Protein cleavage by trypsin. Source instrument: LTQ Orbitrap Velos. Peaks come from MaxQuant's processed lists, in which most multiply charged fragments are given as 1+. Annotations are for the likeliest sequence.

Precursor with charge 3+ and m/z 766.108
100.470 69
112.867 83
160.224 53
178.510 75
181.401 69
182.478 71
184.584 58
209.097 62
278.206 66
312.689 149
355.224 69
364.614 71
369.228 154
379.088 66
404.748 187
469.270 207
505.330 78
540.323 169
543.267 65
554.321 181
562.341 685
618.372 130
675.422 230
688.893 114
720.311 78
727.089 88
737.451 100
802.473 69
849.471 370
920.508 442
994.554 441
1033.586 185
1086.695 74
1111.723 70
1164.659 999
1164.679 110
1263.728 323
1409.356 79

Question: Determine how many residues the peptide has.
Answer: Residues: 18.

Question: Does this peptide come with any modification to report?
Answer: Yes, the peptide has a TMT 6/10/11-plex tag on the N-terminus, propionamide on C14 and a TMT 6/10/11-plex tag on K18.

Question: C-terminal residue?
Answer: K, lysine.

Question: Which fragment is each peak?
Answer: y3 = 562.341; y4 = 675.422; y5 = 849.471; y6 = 920.508; y7 = 1033.586; b4++ = 312.689; b5 = 737.451; b5++ = 369.228; b6++ = 404.748; b7++ = 469.270; b8 = 994.554; b9++ = 554.321; b10 = 1164.659; b11 = 1263.728

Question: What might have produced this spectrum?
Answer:
- [TMT6plex]-VSHALAEGLGVIAC[Propionamide]IGEK[TMT6plex] [high, 99%]

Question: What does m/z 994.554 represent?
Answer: The signal at m/z 994.554 corresponds to b8, namely the first 8 residues (VSHALAEG), charge 1+.

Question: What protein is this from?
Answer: Triosephosphate isomerase (Tpi1, P17751), residues 114 to 131.

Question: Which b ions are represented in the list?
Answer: b4, b5, b6, b7, b8, b9, b10 and b11.

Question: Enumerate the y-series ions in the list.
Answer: y3, y4, y5, y6 and y7.